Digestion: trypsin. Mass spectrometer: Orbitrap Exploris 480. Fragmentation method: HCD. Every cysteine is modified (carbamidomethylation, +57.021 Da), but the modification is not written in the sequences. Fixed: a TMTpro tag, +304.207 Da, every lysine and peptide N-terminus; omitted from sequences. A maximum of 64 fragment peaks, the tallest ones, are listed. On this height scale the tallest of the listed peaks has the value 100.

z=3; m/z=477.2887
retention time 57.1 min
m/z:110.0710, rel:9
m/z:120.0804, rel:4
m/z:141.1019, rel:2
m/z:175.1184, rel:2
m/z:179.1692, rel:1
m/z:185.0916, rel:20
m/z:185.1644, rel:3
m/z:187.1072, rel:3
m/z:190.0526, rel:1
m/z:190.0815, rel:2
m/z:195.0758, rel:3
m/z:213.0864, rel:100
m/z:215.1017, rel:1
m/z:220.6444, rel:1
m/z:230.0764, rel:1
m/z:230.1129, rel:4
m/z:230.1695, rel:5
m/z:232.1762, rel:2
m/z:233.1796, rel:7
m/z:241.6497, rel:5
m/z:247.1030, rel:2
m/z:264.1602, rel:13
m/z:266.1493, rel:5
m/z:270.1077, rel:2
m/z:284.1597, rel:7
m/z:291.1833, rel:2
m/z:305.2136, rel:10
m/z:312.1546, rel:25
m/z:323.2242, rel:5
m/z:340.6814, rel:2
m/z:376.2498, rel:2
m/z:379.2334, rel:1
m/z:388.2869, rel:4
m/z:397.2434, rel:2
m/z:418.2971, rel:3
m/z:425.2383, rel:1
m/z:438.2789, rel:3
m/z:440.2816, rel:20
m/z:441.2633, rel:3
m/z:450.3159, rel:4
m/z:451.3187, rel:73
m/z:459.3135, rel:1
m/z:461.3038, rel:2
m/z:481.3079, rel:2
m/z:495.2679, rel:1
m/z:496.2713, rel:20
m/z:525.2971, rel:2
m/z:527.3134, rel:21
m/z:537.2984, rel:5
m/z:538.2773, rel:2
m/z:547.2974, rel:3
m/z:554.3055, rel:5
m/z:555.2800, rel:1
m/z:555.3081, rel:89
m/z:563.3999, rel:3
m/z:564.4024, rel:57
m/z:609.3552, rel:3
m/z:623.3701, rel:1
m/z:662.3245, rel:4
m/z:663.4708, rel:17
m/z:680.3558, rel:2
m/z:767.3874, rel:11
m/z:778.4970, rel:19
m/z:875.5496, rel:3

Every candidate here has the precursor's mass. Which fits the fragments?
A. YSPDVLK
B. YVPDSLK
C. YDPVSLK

Option A. How many b and y ions does each candidate match? 8 for A, 2 for B and 3 for C.

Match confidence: strong, 95%
What each peak is: 451.3187 [y1], 564.4024 [y2], 663.4708 [y3], 778.4970 [y4], 875.5496 [y5], 438.2789 [y5^2], 555.3081 [b2], 767.3874 [b4], 537.2984 [b2-18], 440.2816 [a1], 527.3134 [a2], 185.0916 [SP internal], 187.1072 [DV-28 internal], 213.0864 [PD internal], 215.1017 [DV internal], 312.1546 [PDV internal], 425.2383 [PDVL internal], 305.2136 [tag ion]